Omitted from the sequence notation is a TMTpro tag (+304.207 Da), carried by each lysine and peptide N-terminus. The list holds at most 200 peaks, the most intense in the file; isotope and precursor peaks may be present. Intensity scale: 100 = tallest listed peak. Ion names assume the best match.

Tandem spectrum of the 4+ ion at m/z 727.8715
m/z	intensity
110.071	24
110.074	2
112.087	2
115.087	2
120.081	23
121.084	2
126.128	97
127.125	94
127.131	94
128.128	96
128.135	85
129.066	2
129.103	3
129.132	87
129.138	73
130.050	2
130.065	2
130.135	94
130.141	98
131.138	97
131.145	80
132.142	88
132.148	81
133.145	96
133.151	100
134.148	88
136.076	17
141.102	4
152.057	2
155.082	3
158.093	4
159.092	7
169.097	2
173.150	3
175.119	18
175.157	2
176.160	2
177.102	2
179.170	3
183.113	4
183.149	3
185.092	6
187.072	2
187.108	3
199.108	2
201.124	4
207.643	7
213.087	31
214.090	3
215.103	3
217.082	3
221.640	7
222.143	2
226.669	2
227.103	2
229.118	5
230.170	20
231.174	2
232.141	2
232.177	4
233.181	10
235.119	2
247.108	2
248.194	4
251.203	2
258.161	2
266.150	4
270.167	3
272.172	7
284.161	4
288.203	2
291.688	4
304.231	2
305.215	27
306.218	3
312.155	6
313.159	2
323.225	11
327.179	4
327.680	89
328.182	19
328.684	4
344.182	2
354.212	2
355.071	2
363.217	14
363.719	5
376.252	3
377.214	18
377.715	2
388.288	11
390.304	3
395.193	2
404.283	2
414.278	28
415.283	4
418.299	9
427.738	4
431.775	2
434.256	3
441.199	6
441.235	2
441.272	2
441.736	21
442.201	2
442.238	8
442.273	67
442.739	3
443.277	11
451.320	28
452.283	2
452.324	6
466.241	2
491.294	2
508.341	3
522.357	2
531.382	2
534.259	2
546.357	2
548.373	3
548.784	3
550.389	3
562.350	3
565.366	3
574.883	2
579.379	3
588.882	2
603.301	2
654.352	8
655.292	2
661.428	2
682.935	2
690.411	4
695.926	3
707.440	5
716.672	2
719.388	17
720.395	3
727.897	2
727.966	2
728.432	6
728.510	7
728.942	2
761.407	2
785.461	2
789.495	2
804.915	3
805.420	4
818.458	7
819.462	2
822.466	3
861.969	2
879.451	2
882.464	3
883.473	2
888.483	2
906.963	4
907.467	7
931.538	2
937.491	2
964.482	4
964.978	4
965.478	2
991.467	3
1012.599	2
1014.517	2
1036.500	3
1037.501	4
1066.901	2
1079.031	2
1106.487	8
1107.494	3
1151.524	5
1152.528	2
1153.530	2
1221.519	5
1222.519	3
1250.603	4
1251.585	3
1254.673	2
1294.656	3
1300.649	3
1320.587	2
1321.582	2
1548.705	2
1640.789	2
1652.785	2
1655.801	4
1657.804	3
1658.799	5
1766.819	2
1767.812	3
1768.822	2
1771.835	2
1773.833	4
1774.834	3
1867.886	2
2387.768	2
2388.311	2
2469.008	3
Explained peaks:
  451.320 y1
  579.379 y2
  707.440 y3
  822.466 y4
  937.491 y5
  761.407 y9++
  804.915 y10++
  906.963 y12++
  964.482 y13++
  442.273 b1
  221.640 b1++
  270.167 b2++
  654.352 b3
  327.680 b3++
  377.214 b4++
  882.464 b5
  441.736 b5++
  548.784 b7++
  1300.649 b9
  562.350 y2-NH3
  690.411 y3-NH3
  414.278 a1
  185.092 int. PD-CO
  187.108 int. DV-CO
  201.124 int. VE-CO
  213.087 int. PD
  215.103 int. DV
  217.082 int. SE
  229.118 int. VE
  312.155 int. PDV
  441.199 int. PDVE
  655.292 int. PDVEVD
  110.071 Imm-H
  112.087 Imm-R-NH3
  120.081 Imm-F
  159.092 Imm-W
  305.215 whole tag
  126.128 reporter
  127.125 reporter
  127.131 reporter
  128.128 reporter
  128.135 reporter
  129.132 reporter
  129.138 reporter
  130.135 reporter
  130.141 reporter
  131.138 reporter
  131.145 reporter
  132.142 reporter
  132.148 reporter
  133.145 reporter
  133.151 reporter
  134.148 reporter
  121.084 Imm-F isotope
  214.090 int. PD isotope
  222.143 b1++ isotope
  306.218 whole tag isotope
  313.159 int. PDV isotope
  328.182 b3++ isotope
  328.684 b3++ 2nd isotope
  377.715 b4++ isotope
  415.283 a1 isotope
  442.238 b5++ isotope
  442.739 b5++ 2nd isotope
  443.277 b1 isotope
  452.324 y1 isotope
  805.420 y10++ isotope
  883.473 b5 isotope
  907.467 y12++ isotope
  964.978 y13++ isotope
  965.478 y13++ 2nd isotope
Best hit: HPDVEVDGFSELRWDDQQK
Assignment confidence: high, 99%
Precursor mass error: -2.7 ppm
Intensity explained: 81%
Bonds covered: 14 of 18
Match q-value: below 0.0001

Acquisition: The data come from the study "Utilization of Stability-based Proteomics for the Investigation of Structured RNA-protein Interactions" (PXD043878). organism=Homo sapiens. The sample was digested using trypsin. Note that the data were acquired on Orbitrap Exploris 480 with HCD fragmentation.